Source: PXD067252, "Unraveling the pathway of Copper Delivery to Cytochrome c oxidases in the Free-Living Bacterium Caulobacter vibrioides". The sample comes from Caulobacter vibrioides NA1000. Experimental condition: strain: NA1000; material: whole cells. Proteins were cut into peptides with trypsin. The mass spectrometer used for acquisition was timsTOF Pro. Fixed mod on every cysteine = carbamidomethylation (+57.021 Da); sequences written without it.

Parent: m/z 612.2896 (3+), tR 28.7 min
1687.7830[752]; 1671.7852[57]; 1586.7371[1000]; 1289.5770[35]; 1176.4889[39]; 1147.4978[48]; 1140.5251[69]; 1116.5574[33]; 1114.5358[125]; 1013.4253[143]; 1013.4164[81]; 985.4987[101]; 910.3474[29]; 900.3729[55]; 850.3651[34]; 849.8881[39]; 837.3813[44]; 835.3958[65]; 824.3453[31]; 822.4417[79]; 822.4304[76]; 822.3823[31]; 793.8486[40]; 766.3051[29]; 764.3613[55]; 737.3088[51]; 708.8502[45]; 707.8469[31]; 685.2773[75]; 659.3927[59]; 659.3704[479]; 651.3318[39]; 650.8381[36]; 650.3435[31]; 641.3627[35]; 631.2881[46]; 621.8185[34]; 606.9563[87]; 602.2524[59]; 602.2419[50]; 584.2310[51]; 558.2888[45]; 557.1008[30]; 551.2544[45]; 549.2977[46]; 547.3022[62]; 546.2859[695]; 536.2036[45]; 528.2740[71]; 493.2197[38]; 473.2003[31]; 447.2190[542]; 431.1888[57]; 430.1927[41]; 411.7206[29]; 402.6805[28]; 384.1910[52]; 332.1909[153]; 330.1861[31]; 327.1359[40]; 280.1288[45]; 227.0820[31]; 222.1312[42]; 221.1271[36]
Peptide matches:
#1 FTGDDGKEYYLVN(+0.98)GQK [confident]
Modified residues: deamidation on N13
Mass error: +2.6 ppm
Bond coverage: 12 of 15
Source protein: Acyl-CoA dehydrogenase (CCNA_01368, A0A0H3C7R5)
Organism: Caulobacter vibrioides
Fragment ions:
- y3, 332.19
- y4, 447.22
- y5, 546.29
- y6, 659.37
- y6(2+), 330.19
- y7, 822.43
- y7(2+), 411.72
- y8, 985.50
- y9, 1114.54
- y10(2+), 621.82
- y11(2+), 650.34
- y12(2+), 707.85
- y14, 1586.74
- y15, 1687.78
- b5, 536.20
- b8, 850.37
- b9, 1013.43
- b10, 1176.49
- b11, 1289.58
- y4-NH3, 430.19
- y15-H2O(2+), 835.40
- a2, 221.13
- internal-YY, 327.14